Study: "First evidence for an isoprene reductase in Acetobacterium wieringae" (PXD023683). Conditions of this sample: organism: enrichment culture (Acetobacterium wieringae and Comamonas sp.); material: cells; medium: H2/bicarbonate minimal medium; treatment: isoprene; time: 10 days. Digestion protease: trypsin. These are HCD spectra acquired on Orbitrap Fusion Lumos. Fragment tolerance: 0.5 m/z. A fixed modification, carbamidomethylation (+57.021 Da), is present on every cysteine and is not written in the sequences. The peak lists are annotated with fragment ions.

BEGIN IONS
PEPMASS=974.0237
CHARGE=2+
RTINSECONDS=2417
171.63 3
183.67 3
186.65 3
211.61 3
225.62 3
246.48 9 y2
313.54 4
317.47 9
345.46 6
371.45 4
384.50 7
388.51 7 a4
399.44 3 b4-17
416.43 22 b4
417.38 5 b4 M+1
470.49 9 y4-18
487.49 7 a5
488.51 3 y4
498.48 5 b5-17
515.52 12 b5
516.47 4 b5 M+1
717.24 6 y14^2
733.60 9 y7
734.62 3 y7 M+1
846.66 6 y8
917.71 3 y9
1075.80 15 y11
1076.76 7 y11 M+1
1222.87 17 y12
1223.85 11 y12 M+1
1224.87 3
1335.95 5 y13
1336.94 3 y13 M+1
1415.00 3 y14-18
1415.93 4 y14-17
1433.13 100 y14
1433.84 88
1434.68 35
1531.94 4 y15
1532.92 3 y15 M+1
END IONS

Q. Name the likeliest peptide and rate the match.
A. VAMNVPIFTGALGSTEIAR - 99%

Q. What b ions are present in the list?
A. b4 and b5.

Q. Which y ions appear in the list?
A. y2, y4, y7, y8, y9, y11, y12, y13, y14 and y15.